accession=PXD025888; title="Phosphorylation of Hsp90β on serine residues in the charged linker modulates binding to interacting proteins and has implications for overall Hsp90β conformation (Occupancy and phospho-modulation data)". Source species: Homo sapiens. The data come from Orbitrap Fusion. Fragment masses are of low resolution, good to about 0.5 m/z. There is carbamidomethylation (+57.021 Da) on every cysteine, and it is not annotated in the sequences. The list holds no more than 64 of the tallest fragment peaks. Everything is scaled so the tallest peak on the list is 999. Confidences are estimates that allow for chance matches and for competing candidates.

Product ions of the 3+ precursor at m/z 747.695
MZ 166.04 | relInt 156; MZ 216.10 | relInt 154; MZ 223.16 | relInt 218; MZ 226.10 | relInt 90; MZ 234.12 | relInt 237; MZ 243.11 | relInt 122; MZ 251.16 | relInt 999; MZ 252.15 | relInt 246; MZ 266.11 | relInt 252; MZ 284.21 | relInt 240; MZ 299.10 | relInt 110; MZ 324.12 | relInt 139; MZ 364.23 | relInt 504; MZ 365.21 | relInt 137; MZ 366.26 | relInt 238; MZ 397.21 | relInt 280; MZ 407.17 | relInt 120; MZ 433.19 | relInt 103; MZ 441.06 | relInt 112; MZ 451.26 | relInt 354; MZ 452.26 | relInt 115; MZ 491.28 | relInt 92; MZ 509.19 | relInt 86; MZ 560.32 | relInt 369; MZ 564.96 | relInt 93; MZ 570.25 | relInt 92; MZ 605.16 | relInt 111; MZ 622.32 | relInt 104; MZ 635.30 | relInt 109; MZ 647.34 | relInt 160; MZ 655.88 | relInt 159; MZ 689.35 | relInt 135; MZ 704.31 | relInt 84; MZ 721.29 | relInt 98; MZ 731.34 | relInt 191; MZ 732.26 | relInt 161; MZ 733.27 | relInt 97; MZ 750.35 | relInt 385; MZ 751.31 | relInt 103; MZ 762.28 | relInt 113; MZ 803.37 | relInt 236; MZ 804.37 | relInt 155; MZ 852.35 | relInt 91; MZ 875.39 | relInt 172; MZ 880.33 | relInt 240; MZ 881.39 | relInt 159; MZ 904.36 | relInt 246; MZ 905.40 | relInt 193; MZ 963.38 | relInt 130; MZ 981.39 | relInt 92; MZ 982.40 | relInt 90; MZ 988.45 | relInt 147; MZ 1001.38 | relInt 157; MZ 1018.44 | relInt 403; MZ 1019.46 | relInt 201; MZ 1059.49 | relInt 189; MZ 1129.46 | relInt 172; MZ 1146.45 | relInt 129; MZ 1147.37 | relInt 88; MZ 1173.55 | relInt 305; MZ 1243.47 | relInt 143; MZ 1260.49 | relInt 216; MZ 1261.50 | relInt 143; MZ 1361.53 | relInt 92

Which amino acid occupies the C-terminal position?
K = lysine.

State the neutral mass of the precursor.
2240.063 Da, i.e. (m/z − 1.00728) × 3.

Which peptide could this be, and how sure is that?
LHISPSNMTNQNTNEYLEK[Label:13C(6)15N(2)] (prob. 99%)

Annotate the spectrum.
284.21  y2
397.21  y3
560.32  y4
689.35  y5
803.37  y6
904.36  y7
1018.44  y8
1146.45  y9
1260.49  y10
1361.53  y11
251.16  b2
364.23  b3
451.26  b4
226.10  b4(2+)
635.30  b6
880.33  b8
981.39  b9
491.28  b9(2+)
266.11  y2-H2O
1129.46  y9-NH3
433.19  b4-H2O
731.34  b7-H2O
223.16  a2
365.21  b3 13C
452.26  b4 13C
804.37  y6 13C
881.39  b8 13C
1019.46  y8 13C
1147.37  y9 13C
1261.50  y10 13C

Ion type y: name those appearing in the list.
y2, y3, y4, y5, y6, y7, y8, y9, y10 and y11.

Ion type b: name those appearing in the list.
b2, b3, b4, b6, b8 and b9.

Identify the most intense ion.
m/z: 251.16 | Ion: b2 | Description: the first 2 residues (LH), charge 1+

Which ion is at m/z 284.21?
For m/z 284.21, the assignment is y2: the last 2 residues (EK), charge 1+.